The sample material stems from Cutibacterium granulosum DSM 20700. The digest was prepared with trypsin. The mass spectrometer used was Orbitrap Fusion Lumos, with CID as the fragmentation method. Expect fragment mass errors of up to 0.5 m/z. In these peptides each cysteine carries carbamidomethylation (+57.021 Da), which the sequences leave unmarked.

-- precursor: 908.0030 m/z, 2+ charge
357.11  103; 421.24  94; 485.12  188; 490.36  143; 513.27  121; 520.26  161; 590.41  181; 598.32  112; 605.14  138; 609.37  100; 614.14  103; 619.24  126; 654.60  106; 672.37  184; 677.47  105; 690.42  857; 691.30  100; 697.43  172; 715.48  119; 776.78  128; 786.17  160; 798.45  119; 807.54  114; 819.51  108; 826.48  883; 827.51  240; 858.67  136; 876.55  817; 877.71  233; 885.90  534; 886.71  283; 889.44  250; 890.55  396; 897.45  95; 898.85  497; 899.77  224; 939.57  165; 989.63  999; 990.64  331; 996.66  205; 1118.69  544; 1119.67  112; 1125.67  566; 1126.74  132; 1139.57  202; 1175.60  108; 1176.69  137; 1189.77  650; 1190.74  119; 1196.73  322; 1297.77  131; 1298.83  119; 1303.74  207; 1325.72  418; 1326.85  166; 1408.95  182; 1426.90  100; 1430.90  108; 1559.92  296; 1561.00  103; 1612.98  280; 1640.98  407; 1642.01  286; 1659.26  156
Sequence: VREQLAELGETVTTLR
Confidence in the match: confident, 99%
Mods: none
Chemical formula: C77H135N23O27
Theoretical neutral mass: 1813.9898 Da
Matched intensity: 67%
Bonds covered: 14 of 15
Neutral mass: 1813.991 Da
Residues the ladder does not order: T14-L15
Fragment matches:
y9	989.63
b7	826.48
y6	690.42
y8	876.55
y11	1189.77
b10	1125.67
y10	1118.69
parent-H2O++	898.85
b12	1325.72
b15	1640.98
y9 M+1	990.64
y14	1559.92
b15 M+1	1642.01
a15	1612.98
b7 M+1	827.51
y8 M+1	877.71
b9	996.66
b6	697.43
b12 M+1	1326.85
b8	939.57
y4	490.36
y15++	858.67
b10 M+1	1126.74
a12	1297.77
b4	513.27
y11 M+1	1190.74
a7	798.45
y10 M+1	1119.67
y13	1430.90
y7	819.51
b11++	614.14
y14 M+1	1561.00
b5-NH3	609.37
b13	1426.90
y6 M+1	691.30